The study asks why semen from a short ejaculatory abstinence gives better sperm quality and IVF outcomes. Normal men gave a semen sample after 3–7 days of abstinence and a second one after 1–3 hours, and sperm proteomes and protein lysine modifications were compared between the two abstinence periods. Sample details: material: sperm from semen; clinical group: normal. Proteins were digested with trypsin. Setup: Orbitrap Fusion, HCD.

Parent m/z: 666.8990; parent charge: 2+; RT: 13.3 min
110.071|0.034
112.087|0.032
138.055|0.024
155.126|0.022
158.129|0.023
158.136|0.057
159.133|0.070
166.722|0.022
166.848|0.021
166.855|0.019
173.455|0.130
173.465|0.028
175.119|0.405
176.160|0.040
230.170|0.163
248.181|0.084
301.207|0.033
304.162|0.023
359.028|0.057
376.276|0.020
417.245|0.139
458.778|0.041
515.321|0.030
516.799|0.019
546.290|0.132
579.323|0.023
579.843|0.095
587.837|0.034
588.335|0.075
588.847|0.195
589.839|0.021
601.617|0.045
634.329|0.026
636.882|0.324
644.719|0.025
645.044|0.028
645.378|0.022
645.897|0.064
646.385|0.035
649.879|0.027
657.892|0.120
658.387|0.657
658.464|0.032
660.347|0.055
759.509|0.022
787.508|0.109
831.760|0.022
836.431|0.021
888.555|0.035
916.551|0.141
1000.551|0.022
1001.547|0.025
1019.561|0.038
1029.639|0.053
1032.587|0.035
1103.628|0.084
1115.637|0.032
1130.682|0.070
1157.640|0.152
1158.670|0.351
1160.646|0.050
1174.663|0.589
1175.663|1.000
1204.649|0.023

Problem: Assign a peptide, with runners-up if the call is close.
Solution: [TMT6plex]-AK[TMT6plex]EELER (99%)

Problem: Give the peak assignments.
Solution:
m/z 658.387: prec-NH3++
m/z 175.119: y1
m/z 1158.670: b6
m/z 230.170: intact tag
m/z 916.551: b4
m/z 417.245: y3
m/z 546.290: y4
m/z 657.892: prec-H2O++
m/z 787.508: b3
m/z 579.843: b6++
m/z 1130.682: a6
m/z 1029.639: b5
m/z 458.778: b4++
m/z 888.555: a4
m/z 1032.587: y6
m/z 301.207: b1
m/z 112.087: imm R-NH3
m/z 658.464: b2
m/z 515.321: b5++
m/z 304.162: y2
m/z 759.509: a3
m/z 516.799: y6++

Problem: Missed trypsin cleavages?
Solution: The missed-cleavage count is 1, with no cut after K2.